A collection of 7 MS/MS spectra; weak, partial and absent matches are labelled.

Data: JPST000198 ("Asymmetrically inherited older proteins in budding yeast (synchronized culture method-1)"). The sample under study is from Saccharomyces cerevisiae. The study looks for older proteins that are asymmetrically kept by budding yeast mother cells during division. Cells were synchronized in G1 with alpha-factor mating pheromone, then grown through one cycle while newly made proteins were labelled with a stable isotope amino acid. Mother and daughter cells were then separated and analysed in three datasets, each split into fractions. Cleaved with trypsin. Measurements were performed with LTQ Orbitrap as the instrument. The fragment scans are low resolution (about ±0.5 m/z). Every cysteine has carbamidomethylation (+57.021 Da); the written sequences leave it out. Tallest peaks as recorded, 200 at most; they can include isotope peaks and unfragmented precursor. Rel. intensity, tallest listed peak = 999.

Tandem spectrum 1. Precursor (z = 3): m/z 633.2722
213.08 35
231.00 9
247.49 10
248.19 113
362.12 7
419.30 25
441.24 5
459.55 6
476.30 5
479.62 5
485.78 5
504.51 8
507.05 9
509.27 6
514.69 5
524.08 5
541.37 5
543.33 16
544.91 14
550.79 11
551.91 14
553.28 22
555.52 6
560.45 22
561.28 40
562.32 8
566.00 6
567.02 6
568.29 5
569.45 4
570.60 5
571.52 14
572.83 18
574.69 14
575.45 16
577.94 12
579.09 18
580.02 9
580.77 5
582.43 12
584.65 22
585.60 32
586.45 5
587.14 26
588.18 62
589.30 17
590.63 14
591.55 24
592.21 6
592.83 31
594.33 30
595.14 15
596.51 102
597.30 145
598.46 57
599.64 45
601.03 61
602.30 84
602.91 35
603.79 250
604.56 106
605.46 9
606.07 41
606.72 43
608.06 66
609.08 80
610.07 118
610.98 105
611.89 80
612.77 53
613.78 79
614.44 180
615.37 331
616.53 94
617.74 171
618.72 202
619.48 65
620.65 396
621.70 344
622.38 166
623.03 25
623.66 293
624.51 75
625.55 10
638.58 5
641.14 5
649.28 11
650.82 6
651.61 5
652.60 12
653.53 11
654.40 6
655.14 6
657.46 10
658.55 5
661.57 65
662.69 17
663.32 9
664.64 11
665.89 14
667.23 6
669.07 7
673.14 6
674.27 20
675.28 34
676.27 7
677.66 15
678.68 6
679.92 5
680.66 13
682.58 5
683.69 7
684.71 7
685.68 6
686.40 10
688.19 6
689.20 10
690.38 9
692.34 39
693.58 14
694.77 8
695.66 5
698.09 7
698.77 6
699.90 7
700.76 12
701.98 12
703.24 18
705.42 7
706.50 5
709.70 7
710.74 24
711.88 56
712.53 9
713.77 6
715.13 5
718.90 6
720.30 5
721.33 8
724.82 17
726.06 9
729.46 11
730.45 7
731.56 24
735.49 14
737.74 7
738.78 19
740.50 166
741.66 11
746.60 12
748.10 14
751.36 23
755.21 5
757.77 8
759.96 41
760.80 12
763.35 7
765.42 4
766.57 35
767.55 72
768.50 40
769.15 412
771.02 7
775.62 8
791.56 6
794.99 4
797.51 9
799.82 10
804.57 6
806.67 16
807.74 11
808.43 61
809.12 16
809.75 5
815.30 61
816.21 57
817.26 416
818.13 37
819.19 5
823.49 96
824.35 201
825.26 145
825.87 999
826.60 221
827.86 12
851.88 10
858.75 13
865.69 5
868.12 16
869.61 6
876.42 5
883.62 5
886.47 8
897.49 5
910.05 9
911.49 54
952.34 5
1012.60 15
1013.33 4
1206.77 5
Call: SCNGGTDGHTCGLNWQK[Label:13C(6)]
Match confidence: near certain
Mods: a heavy SILAC label on K17; Elemental formula: C69[13C]6H114N26O28S2; Precursor mass error: +0.5 ppm; Source protein: Mannan endo-1,6-alpha-mannosidase DFG5 (DFG5, Q05031); Protein's organism: Saccharomyces cerevisiae; Precursor neutral mass: 1896.795 Da; Order taken from the database: S1-C2, G8-T10, L13-K17
Interpreted peaks: 248.19 = b2, 419.30 = b4, 602.91 = b12++, 603.79 = y10++, 661.57 = y11++, 675.28 = b7-NH3, 676.27 = b7-NH3 isotope, 692.34 = b7, 711.88 = y12++, 740.50 = y13++, 751.36 = y6, 769.15 = y14++, 825.87 = y15++, 911.49 = y7

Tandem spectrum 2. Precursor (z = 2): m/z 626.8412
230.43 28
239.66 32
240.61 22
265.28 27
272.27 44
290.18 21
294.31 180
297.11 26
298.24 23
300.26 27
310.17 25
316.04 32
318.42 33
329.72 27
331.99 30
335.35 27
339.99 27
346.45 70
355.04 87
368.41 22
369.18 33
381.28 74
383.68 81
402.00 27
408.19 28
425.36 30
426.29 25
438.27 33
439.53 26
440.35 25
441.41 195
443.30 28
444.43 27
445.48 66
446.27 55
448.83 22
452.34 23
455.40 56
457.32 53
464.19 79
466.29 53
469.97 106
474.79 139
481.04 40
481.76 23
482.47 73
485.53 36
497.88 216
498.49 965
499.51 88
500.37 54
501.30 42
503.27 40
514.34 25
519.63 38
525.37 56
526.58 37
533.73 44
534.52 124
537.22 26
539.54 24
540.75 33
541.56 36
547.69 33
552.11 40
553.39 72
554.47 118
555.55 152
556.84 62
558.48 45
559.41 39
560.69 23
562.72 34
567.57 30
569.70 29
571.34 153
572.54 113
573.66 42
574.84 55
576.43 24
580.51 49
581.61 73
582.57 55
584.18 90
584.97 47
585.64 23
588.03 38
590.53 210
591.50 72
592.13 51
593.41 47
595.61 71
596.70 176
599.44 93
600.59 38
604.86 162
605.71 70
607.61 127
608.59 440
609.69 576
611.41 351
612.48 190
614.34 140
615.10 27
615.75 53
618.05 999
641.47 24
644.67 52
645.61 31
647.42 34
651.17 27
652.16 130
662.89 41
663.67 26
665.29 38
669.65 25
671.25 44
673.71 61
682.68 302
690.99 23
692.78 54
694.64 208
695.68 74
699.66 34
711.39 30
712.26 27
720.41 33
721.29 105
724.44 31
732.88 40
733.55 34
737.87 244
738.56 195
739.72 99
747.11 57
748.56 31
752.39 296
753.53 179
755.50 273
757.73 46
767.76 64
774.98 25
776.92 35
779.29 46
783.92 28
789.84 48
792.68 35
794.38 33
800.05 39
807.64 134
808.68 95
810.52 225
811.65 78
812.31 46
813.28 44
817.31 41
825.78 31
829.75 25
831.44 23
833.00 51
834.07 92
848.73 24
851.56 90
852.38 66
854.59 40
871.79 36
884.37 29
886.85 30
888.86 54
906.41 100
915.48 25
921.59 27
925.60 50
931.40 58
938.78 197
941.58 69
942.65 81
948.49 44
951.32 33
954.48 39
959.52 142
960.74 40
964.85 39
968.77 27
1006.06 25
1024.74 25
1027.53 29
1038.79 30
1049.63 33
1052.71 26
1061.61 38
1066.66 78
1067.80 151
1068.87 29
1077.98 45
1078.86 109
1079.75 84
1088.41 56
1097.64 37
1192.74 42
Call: ANEQQAIGFLR[Label:13C(6)]
Match confidence: near certain
Mods: a heavy SILAC label on R11; Elemental formula: C48[13C]6H87N17O17; Precursor mass error: +0.9 ppm; Source protein: ATP-dependent helicase NAM7 (NAM7, P30771); Protein's organism: Saccharomyces cerevisiae; Precursor neutral mass: 1251.668 Da; Order taken from the database: A1-N2, L10-R11
Interpreted peaks: 294.31 = y2, 441.41 = y3, 443.30 = b4, 469.97 = y8++, 498.49 = y4, 499.51 = y4 isotope, 534.52 = y9++, 571.34 = b5, 611.41 = y5, 618.05 = parent-H2O++, 682.68 = y6, 738.56 = b7-NH3, 739.72 = b7-NH3 isotope, 755.50 = b7, 810.52 = y7, 811.65 = y7 isotope, 938.78 = y8, 942.65 = b9-NH3, 959.52 = b9, 1067.80 = y9, 1068.87 = y9 isotope

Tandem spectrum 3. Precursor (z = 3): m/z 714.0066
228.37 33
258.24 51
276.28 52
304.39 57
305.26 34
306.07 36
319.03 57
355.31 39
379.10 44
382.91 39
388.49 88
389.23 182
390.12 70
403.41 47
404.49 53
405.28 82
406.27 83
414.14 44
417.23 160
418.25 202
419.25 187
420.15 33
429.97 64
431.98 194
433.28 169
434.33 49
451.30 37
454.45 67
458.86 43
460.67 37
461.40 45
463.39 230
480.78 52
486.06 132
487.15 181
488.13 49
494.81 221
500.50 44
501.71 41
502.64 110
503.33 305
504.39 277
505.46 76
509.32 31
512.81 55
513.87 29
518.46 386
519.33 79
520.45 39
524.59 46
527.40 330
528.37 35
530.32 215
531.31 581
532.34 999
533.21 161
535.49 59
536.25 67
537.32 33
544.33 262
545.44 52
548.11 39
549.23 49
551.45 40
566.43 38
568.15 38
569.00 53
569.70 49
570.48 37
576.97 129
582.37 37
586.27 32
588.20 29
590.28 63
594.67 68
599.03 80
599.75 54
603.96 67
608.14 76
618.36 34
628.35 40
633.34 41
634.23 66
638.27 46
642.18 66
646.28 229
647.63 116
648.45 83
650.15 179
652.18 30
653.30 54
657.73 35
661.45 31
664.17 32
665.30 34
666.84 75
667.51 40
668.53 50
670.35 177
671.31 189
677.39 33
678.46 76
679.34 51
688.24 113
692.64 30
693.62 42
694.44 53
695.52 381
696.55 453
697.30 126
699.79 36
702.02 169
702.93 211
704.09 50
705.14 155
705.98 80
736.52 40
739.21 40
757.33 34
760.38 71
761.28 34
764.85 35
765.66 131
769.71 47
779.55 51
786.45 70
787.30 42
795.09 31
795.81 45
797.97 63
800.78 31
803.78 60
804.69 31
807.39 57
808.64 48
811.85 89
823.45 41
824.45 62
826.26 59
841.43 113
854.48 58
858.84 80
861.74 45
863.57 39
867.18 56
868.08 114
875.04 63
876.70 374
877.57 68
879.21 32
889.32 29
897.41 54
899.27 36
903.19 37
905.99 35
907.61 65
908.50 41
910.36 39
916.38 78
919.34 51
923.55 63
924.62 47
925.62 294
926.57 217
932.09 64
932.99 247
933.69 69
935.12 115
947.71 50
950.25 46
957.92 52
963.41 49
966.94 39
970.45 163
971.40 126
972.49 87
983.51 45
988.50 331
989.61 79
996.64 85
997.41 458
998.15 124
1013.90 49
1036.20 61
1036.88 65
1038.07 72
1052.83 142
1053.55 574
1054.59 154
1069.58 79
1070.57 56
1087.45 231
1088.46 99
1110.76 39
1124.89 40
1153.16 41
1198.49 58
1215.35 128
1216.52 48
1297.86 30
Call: QNYYTGNFVQCLQEIEK[Label:13C(6)]
Match confidence: near certain
Mods: a heavy SILAC label on K17; Elemental formula: C88[13C]6H140N24O31S; Precursor mass error: -2.7 ppm; Source protein: Coatomer subunit epsilon (SEC28, P40509); Protein's organism: Saccharomyces cerevisiae; Precursor neutral mass: 2138.998 Da; Order taken from the database: Q1-Y3, Y4-T5, G6-N7, L12-K17
Interpreted peaks: 389.23 = b3-NH3, 406.27 = b3, 463.39 = y7++, 494.81 = b8++, 518.46 = y8-H2O++, 527.40 = y8++, 544.33 = b9++, 576.97 = y9++, 670.35 = b5, 688.24 = b11++, 765.66 = y6, 841.43 = b7, 868.08 = y14++, 925.62 = y7, 926.57 = y7 isotope, 970.45 = b8-H2O, 971.40 = b8-H2O isotope, 988.50 = b8, 989.61 = b8 isotope, 1053.55 = y8, 1054.59 = y8 isotope, 1087.45 = b9, 1088.46 = b9 isotope

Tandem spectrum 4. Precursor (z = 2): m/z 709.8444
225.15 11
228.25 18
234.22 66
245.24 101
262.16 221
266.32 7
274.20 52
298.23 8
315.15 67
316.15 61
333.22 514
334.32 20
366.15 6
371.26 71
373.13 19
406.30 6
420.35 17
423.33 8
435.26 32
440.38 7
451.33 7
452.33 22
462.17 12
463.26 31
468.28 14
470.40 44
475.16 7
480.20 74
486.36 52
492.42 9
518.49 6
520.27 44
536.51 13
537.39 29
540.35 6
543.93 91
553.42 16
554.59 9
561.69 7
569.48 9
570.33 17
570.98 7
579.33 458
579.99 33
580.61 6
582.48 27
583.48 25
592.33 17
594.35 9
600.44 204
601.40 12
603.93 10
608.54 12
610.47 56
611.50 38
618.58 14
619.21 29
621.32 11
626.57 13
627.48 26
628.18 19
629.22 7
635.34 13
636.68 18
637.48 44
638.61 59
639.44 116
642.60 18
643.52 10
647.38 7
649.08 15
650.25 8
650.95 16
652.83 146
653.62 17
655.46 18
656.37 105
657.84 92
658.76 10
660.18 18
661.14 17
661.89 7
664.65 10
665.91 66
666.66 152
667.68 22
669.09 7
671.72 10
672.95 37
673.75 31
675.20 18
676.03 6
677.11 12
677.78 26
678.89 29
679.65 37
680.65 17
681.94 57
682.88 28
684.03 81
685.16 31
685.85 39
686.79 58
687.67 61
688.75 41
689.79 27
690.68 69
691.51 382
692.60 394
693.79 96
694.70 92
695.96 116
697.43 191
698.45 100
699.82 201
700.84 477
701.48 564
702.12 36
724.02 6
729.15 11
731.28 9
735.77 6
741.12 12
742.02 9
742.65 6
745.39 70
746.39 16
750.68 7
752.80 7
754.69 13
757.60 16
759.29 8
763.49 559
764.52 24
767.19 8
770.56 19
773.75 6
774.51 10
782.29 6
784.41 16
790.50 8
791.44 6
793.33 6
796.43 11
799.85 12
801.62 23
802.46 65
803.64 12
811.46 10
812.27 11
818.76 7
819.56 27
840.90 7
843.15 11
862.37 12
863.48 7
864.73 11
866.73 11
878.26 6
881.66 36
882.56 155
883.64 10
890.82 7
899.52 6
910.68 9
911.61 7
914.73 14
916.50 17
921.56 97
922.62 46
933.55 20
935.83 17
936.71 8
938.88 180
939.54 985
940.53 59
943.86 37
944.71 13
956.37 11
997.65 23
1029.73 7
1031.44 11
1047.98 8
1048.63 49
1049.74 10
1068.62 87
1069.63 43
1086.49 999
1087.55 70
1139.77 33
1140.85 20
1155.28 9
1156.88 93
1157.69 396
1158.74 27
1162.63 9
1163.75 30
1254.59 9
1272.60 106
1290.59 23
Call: NFAFGLYNDSHK[Label:13C(6)]
Match confidence: likely
Precursor neutral mass: 1417.674 Da
Interpreted peaks: 234.22 = a2, 245.24 = b2-NH3, 262.16 = b2, 315.15 = b3-H2O, 333.22 = b3, 452.33 = a4, 463.26 = b4-NH3, 480.20 = b4, 520.27 = b5-NH3, 537.39 = b5, 543.93 = y9++, 579.33 = y10++, 652.83 = y11++, 700.84 = parent-H2O++, 882.56 = y7, 883.64 = y7 isotope, 921.56 = y8-H2O, 922.62 = y8-H2O isotope, 939.54 = y8, 940.53 = y8 isotope, 1068.62 = y9-H2O, 1086.49 = y9, 1087.55 = y9 isotope, 1157.69 = y10, 1158.74 = y10 isotope

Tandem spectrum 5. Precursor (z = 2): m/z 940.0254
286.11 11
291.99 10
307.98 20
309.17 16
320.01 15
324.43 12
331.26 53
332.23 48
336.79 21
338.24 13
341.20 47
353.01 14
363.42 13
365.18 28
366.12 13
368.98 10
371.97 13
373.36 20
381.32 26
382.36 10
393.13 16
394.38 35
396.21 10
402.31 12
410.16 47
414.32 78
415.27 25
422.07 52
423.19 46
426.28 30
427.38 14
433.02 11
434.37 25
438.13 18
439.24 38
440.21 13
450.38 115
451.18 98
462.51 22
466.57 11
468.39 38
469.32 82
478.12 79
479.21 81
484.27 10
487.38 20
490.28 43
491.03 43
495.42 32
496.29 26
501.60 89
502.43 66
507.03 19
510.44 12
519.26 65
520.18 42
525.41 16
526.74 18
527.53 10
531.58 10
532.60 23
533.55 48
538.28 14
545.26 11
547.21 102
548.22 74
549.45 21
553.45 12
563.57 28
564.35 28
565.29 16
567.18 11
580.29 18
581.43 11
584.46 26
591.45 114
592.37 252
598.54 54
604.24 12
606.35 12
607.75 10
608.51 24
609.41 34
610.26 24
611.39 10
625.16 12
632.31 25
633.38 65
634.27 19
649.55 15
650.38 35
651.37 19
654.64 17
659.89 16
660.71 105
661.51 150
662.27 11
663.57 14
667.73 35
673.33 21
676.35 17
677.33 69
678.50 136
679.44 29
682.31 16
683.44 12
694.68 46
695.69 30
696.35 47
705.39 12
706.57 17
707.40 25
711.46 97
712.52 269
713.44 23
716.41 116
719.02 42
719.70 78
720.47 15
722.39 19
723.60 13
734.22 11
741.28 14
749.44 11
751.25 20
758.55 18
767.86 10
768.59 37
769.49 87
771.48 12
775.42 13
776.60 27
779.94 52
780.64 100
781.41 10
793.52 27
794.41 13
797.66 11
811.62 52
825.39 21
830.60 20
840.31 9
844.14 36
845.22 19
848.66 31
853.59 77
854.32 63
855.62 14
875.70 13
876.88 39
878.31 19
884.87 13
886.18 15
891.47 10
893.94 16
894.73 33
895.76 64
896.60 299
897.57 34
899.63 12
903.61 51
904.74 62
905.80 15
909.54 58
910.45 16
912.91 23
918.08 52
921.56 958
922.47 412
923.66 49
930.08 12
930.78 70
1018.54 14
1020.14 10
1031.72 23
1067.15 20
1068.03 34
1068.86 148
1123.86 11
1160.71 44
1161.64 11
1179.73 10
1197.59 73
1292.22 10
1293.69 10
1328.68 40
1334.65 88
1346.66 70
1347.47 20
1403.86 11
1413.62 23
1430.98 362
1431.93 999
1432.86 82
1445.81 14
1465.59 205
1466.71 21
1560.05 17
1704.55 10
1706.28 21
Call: TAFK[Label:13C(6)]PHELTESVLPAAR[Label:13C(6)]
Match confidence: long shot
Precursor neutral mass: 1878.036 Da
Interpreted peaks: 426.28 = a4, 632.31 = y6, 780.64 = y14++, 1031.72 = b9, 1160.71 = b10, 1161.64 = b10 isotope, 1346.66 = b12, 1347.47 = b12 isotope

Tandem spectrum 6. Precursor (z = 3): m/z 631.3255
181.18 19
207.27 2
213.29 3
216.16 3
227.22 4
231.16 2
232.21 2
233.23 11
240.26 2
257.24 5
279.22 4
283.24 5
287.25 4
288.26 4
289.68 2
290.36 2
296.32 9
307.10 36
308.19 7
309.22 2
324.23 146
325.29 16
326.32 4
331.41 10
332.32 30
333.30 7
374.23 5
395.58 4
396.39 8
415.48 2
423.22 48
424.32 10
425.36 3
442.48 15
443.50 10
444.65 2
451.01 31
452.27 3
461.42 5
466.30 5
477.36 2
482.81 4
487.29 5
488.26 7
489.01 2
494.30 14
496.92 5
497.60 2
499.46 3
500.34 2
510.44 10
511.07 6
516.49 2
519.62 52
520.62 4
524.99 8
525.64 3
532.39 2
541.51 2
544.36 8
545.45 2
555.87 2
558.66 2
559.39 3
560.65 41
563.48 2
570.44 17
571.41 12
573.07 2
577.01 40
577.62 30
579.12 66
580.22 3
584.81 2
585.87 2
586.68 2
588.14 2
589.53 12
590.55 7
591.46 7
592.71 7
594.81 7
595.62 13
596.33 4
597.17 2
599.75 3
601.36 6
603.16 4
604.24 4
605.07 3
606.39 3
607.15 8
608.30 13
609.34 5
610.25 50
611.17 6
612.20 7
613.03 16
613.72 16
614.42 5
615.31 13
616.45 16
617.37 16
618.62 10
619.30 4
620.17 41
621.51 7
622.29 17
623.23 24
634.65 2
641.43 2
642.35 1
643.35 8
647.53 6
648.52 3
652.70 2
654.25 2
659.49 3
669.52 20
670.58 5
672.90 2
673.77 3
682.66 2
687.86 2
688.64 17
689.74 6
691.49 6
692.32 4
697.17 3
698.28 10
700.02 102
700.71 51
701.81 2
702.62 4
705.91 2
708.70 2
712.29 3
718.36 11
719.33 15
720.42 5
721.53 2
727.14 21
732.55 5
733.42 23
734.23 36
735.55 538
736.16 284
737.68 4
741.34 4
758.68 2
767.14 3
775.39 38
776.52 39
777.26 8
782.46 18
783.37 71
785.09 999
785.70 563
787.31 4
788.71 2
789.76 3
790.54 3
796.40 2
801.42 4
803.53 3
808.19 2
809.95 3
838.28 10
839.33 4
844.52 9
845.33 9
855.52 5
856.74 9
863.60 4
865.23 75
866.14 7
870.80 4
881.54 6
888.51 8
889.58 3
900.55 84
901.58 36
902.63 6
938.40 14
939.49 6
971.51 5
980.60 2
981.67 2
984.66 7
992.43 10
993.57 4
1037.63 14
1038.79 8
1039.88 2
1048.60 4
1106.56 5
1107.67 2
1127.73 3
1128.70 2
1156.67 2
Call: YCVANQLHPDVFPAVR[Label:13C(6)]
Match confidence: near certain
Mods: a heavy SILAC label on R16; Elemental formula: C79[13C]6H128N24O23S; Precursor mass error: +2.1 ppm; Source protein: Sphingosine-1-phosphate lyase (DPL1, Q05567); Protein's organism: Saccharomyces cerevisiae; Precursor neutral mass: 1890.955 Da; Order taken from the database: N5-Q6, L7-R16
Interpreted peaks: 324.23 = b2, 423.22 = b3, 424.32 = b3 isotope, 579.12 = y10++, 700.02 = y12++, 735.55 = y13++, 785.09 = y14++, 865.23 = y15++

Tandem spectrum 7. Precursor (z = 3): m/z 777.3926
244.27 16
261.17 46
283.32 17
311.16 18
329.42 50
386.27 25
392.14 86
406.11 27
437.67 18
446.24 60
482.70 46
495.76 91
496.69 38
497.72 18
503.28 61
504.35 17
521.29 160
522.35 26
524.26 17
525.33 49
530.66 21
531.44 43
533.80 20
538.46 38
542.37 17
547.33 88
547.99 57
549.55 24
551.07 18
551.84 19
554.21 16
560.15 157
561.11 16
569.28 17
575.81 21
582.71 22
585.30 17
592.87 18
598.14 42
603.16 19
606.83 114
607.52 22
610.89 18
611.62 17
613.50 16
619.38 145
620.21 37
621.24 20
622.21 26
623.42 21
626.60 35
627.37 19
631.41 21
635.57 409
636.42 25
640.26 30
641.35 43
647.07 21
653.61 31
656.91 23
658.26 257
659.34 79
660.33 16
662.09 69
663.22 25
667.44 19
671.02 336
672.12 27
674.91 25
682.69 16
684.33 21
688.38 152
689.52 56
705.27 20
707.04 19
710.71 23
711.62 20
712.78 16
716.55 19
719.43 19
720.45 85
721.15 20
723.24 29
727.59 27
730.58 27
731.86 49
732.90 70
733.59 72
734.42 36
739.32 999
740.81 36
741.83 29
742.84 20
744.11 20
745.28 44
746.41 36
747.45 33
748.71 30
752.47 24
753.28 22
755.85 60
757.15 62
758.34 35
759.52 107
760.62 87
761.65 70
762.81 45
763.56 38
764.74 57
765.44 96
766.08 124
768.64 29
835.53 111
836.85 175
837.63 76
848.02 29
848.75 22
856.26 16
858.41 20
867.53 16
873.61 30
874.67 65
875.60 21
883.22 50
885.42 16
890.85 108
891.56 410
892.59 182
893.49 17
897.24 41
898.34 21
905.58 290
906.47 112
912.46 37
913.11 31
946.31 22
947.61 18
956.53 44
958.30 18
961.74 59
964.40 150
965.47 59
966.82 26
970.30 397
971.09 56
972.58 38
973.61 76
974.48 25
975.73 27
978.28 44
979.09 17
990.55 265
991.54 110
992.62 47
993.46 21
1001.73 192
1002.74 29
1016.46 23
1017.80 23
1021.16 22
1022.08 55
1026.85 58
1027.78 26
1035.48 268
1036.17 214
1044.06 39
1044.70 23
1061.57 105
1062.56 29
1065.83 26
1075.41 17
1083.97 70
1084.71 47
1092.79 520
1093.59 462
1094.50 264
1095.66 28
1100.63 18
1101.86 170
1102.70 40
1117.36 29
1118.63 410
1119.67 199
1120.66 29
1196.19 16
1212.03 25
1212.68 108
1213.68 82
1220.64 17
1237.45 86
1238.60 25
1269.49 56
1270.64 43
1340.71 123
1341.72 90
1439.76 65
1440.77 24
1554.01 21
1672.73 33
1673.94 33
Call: DGR[Label:13C(6)]PVYFEELGAVNLHEMNK[Label:13C(6)]
Match confidence: very likely
Mods: a heavy SILAC label on R3 and a heavy SILAC label on K20; Elemental formula: C90[13C]12H156N28O32S; Precursor mass error: -0.2 ppm; Source protein: SEC14 cytosolic factor (SEC14, P24280); Protein's organism: Saccharomyces cerevisiae; Precursor neutral mass: 2329.156 Da; Order taken from the database: G2-E8, E9-L10, N14-K20
Interpreted peaks: 495.76 = y8++, 560.15 = y10++, 606.83 = b10++, 635.57 = b11++, 671.02 = b12++, 720.45 = b13++ or y18+++, 739.32 = y19+++, 759.52 = y6-H2O, 891.56 = y7, 892.59 = y7 isotope, 970.30 = b8, 990.55 = y8, 991.54 = y8 isotope, 1061.57 = y9, 1062.56 = y9 isotope, 1118.63 = y10, 1119.67 = y10 isotope, 1212.68 = b10, 1213.68 = b10 isotope, 1340.71 = b12, 1341.72 = b12 isotope, 1439.76 = b13, 1440.77 = b13 isotope